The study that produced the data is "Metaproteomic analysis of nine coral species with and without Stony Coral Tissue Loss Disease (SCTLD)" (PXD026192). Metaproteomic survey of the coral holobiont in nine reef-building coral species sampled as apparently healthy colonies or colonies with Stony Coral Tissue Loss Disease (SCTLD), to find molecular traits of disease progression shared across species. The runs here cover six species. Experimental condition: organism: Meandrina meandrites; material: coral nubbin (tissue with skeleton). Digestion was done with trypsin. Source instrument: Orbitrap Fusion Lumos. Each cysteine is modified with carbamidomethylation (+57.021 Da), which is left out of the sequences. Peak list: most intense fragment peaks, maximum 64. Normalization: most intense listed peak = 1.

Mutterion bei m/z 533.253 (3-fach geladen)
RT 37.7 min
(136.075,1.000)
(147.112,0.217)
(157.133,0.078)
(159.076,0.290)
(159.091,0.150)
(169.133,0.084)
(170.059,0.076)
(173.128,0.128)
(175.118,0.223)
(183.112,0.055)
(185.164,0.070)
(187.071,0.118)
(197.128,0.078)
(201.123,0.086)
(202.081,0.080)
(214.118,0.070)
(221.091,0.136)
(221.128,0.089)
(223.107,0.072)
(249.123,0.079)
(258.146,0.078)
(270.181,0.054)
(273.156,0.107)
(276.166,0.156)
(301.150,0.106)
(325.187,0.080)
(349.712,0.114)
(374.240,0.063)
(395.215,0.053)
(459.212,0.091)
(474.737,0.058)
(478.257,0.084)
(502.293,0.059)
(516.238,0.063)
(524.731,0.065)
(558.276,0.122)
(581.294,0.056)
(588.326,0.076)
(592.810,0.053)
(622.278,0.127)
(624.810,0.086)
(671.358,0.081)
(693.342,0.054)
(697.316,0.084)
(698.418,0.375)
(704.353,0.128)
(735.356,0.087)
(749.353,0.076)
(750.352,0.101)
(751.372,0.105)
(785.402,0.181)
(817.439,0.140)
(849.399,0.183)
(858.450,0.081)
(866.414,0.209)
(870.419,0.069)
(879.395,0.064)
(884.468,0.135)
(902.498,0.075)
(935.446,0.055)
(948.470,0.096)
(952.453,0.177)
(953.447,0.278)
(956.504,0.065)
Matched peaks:
136.075  imm. Y
159.076  a2
175.118  y1
187.071  b2
202.081  internal SGG
214.118  internal GGV
301.150  internal SGGV
395.215  y3-CH4SO
459.212  y3
474.737  y7(2+)
558.276  y4-CH4SO
581.294  y10(2+)
592.810  y11-CH4SO(2+)
622.278  y4
624.810  y11(2+)
671.358  y5-CH4SO
735.356  y5
785.402  y6-CH4SO
849.399  y6
884.468  y7-CH4SO
948.470  y7
Rank 1: DAYSGGVVNLYHM[+15.9949]R - 99%
Formula: C69H104N20O22S
Matched intensity: 42%
Bond coverage: 9 of 13
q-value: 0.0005
Residues the ladder does not order: D1-A2, G5-V7, H12-M13